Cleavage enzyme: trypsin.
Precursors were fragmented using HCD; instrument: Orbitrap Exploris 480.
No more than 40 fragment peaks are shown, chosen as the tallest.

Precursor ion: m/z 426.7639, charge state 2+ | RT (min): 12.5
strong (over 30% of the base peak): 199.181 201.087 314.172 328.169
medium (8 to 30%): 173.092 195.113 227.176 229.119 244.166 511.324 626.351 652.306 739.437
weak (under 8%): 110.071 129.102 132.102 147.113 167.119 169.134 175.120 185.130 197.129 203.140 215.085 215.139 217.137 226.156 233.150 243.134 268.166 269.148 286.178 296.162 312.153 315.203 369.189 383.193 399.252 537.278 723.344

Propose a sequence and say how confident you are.
IIDPVAPK, probability 0.99

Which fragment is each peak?
a2: 199.181
y5: 511.324
y6: 626.351
y2: 244.166
y7: 739.437
b2: 227.176
y3: 315.203
internal DPVA: 383.193
internal DPV: 312.153
y1-18: 129.102
internal PVA: 268.166
y1: 147.113
y2-18: 226.156

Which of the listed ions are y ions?
y1, y2, y3, y5, y6 and y7.